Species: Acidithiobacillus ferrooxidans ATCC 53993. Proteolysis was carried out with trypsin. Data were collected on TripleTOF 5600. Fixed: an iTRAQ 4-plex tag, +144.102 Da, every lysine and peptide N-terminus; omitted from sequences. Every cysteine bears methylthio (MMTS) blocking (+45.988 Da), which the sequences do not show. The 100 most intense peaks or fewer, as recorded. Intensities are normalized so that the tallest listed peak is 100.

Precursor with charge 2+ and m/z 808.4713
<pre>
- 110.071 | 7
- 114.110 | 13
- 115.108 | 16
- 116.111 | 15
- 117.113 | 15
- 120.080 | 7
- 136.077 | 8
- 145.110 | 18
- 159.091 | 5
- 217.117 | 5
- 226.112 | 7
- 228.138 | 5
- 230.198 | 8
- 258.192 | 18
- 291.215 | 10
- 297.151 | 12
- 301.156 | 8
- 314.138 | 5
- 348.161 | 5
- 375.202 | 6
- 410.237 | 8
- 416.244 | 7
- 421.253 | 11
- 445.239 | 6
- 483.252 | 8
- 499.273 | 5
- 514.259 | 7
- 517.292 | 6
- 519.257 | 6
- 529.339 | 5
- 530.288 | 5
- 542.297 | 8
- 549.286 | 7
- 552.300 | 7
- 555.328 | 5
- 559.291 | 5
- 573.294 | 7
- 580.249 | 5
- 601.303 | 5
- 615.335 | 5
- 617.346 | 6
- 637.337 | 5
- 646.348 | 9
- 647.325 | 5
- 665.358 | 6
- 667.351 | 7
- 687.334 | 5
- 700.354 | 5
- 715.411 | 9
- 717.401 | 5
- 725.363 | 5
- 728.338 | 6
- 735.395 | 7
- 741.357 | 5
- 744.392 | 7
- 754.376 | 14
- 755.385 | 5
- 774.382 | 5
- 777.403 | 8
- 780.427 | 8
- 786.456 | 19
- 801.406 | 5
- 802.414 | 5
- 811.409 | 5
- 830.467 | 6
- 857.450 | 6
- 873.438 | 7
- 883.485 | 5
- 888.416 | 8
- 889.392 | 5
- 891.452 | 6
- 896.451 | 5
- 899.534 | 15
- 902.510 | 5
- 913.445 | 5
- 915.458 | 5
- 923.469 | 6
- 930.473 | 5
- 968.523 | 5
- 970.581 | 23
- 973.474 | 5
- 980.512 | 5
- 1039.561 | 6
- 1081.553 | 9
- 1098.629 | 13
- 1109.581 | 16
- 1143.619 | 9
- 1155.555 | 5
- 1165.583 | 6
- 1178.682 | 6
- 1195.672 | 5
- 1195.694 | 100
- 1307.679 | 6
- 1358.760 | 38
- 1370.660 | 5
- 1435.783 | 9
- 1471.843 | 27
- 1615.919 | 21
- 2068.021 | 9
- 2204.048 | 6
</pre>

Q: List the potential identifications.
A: IYPQALAWLLAGR (almost certain)

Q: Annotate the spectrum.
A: 529.339 = y5, 715.411 = y6, 786.456 = y7, 899.534 = y8, 970.581 = y9, 1098.629 = y10, 1195.694 = y11, 1358.760 = y12, 258.192 = b1, 421.253 = b2, 717.401 = b5, 830.467 = b6, 1178.682 = y11-17, 230.198 = a1, 297.151 = int PQA, 410.237 = int PQAL, 667.351 = int PQALAW, 136.077 = Imm-Y, 159.091 = Imm-W, 145.110 = intact tag, 114.110 = reporter, 115.108 = reporter, 116.111 = reporter, 117.113 = reporter

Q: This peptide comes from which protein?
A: Phosphoribosylglycinamide formyltransferase (purN, B7JBZ7), residues 179 to 191.